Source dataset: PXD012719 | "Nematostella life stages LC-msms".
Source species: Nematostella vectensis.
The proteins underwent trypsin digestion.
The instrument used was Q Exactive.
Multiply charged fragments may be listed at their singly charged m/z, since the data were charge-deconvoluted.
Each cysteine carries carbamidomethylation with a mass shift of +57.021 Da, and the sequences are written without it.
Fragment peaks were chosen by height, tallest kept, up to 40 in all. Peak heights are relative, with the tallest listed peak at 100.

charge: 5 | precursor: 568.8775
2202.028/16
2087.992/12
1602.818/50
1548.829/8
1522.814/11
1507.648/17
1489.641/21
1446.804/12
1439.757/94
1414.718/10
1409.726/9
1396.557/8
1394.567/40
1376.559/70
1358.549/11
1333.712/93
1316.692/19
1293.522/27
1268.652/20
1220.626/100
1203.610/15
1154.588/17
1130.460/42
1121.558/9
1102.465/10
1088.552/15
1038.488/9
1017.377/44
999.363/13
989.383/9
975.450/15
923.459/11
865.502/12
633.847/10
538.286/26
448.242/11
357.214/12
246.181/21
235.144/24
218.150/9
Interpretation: CKDDEMTHLYTLIVRPDNTYEVK, probability 0.95
Chemical formula: C123H194N32O41S2
Calculated mass: 2839.3521 Da
Bond coverage: 11 of 22
From protein: Calreticulin (NEMVEDRAFT_v1g61368, A7RK57)
Position in protein: 134-156
Precursor neutral mass: 2839.351 Da
Order not fixed by the main ion series: C1-H8, R15-D17, Y20-E21, V22-K23
Fragment assignments:
* 246.181 = y2
* 357.214 = y3-H2O
* 538.286 = y4
* 989.383 = a8
* 999.363 = b8-H2O
* 1017.377 = b8
* 1088.552 = y18-NH3++
* 1102.465 = a9
* 1121.558 = y9
* 1130.460 = b9
* 1203.610 = y10-NH3
* 1220.626 = y10
* 1293.522 = b10
* 1316.692 = y11-NH3
* 1333.712 = y11
* 1376.559 = b11-H2O
* 1394.567 = b11
* 1446.804 = y12
* 1489.641 = b12-H2O
* 1507.648 = b12
* 2087.992 = b17
* 2202.028 = b18